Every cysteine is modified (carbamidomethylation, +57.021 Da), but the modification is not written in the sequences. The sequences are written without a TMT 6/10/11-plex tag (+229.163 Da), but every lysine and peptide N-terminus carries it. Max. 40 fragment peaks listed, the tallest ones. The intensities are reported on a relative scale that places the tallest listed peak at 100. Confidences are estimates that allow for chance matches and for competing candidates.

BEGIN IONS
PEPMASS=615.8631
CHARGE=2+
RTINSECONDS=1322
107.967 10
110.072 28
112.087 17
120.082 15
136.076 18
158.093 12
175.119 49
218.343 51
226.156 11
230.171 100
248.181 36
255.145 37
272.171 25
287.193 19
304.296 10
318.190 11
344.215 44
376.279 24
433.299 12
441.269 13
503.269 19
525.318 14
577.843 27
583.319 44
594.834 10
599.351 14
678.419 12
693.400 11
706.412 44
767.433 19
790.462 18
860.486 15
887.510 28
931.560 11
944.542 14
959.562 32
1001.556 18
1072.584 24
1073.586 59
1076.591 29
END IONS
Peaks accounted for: 112.087 imm. R-NH3, 158.093 y1-NH3, 175.119 y1, 230.171 tag ion, 255.145 y2-NH3, 272.171 y2, 287.193 b1, 344.215 b2, 441.269 b3, 525.318 y5, 678.419 a6, 693.400 y7, 706.412 b6, 790.462 y8, 860.486 b8, 887.510 y9, 931.560 a9, 944.542 y10, 959.562 b9
Assignment: GGPPPAPGVPR (near certain)
Modifications: only the fixed ones
Elemental formula: C53[13C]4H92N15[15N]O14
Mass error: +2.7 ppm
Share of listed intensity explained: 51%
Bonds covered: 8 of 10
Protein match: GTP-binding protein REM 2 (Rem2, Q9WTY2)
Residues: 55-65
Species: Rattus norvegicus
Observed mass: 1229.712 Da
Residues whose order the peaks leave open: P5-A6, P7-G8

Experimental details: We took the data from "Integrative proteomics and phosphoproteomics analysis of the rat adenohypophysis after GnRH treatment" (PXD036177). Species of origin: Rattus norvegicus. The sample: material: adenohypophysis; multiplexed conditions: negative control and GnRH (gonadorelin) treated. The protein sample was treated with trypsin for digestion. The spectra come from Q Exactive HF, and fragmentation was by HCD.